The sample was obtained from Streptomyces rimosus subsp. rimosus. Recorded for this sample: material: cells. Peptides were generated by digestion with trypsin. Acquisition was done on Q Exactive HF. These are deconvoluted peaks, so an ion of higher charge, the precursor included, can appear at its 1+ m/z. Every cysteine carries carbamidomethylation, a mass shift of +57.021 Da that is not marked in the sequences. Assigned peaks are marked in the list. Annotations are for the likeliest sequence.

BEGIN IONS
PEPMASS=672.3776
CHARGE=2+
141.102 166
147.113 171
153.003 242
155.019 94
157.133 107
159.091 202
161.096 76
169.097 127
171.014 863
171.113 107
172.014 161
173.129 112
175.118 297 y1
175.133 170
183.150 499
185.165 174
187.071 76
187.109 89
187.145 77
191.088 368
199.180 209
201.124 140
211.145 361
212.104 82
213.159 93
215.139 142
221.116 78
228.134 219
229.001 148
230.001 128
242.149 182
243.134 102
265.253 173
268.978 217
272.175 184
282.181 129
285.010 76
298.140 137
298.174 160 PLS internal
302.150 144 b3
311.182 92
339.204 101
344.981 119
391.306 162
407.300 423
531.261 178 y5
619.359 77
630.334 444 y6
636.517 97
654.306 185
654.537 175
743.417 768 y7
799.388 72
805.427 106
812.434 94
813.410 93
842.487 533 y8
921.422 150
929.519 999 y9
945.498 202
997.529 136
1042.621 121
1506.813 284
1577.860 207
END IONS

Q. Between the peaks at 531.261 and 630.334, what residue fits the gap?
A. Spacing 99.073 -> valine (V), residue mass 99.068.

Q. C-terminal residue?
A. Arginine, written R.

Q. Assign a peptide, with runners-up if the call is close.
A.
* FGPLSVLVNNAGR	0.99